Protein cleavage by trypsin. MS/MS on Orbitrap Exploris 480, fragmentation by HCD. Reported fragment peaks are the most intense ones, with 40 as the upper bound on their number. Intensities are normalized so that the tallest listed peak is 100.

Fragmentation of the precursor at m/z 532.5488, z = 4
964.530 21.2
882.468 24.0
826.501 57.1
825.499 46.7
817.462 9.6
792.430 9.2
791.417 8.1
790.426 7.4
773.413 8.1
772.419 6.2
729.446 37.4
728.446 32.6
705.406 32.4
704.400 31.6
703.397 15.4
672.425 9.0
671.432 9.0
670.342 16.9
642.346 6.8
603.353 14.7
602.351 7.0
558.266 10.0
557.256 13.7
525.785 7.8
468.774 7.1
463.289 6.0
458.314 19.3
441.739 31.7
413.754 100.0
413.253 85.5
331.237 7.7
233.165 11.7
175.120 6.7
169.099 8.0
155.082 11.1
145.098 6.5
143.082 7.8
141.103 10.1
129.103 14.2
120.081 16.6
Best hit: LFLRTEGFLPAPETSHAIK, 90%
Mods: none
Elemental formula: C99H155N25O27
Theoretical neutral mass: 2126.1524 Da
Mass error: +6.4 ppm
Intensity explained: 18%
From protein: Tryptophan synthase beta chain (trpB, A0A4P6HJQ9)
Location: 370-388
Precursor neutral mass: 2126.166 Da
Matched peaks:
331.237: y3
882.468: y8
441.739: y8++
525.785: y10++
817.462: b7
964.530: b8
129.103: y1-H2O
233.165: a2
120.081: imm F